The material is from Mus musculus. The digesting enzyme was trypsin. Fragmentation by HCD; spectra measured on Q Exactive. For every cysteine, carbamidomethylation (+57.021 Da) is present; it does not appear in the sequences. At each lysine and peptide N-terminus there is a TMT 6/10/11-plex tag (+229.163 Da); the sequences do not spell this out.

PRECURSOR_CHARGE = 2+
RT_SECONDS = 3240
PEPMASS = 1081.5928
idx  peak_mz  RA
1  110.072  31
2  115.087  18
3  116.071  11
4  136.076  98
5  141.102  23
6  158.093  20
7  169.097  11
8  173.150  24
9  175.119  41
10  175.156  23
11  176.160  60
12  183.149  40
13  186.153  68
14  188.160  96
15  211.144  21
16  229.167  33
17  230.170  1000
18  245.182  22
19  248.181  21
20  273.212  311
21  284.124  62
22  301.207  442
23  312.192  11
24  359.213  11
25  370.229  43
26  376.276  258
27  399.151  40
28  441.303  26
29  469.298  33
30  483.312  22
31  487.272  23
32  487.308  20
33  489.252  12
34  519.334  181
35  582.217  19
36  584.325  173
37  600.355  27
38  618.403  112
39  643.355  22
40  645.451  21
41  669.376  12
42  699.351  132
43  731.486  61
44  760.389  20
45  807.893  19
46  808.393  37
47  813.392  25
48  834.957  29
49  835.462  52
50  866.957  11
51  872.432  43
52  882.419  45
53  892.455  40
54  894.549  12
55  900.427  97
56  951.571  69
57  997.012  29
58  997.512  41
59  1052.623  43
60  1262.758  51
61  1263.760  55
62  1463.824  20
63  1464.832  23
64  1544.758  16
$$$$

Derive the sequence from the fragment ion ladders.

The 2+ precursor at m/z 1081.5928 corresponds to a neutral mass of 2161.171 Da.

y ladder, starting at 19.018 for water plus a proton, read from the C-terminus:
y1 376.276: +357.258 = K(+229.16)
y2 519.334: +143.058 = E(+14.02)
y3 618.403: +99.069 = V
y4 731.486: +113.083 = L/I
y5 894.549: +163.063 = Y
y6 951.571: +57.022 = G
y7 1052.623: +101.052 = T
y9 1262.758: +210.135 = a gap consistent with L/I + P
y(n) 1463.824: +201.066 = a gap consistent with N + S
From the final y ion to the whole peptide (MH+): 698.35 = residues not identified by this step

b series from the N-terminal end, starting value H+ (1.007):
b1 301.207: +300.200 = A with the terminal +229.16
b3 469.298: +168.091 = a gap consistent with A + P
b4 584.325: +115.027 = D
b5 699.351: +115.026 = D
b(n) 813.392: +114.041 = possibly N, or G + G
b(n) 900.427: +87.035 = S

Result: A{168.091}DD{114.041}S{210.135}TGYLVE[Methyl]K, incomplete where a mass is shown. L is written for L/I.

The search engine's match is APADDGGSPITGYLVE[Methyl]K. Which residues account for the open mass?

168.091: PA, 168.090 by calculation
114.041: GG, 114.043 by calculation
210.135: PI, 210.137 by calculation
Peptide mass: 2161.167 Da (calculated).

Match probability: 90%
Fragment assignments: imm Y at 136.076 | internal-PA-CO at 141.102 | internal-PA at 169.097 | internal-PI-CO at 183.149 | internal-PI at 211.144 | whole tag at 230.170 | a1 at 273.212 | internal-PAD at 284.124 | b1 at 301.207 | internal-PIT at 312.192 | y1 at 376.276 | internal-PADD at 399.151 | a3 at 441.303 | b3 at 469.298 | y2 at 519.334 | b4 at 584.325 | y3 at 618.403 | b5 at 699.351 | y4 at 731.486 | b7 at 813.392 | a8 at 872.432 | b8-H2O at 882.419 | y5 at 894.549 | b8 at 900.427 | y6 at 951.571 | y7 at 1052.623 | y9 at 1262.758 | y9 isotope at 1263.760 | y12 at 1463.824 | y12 isotope at 1464.832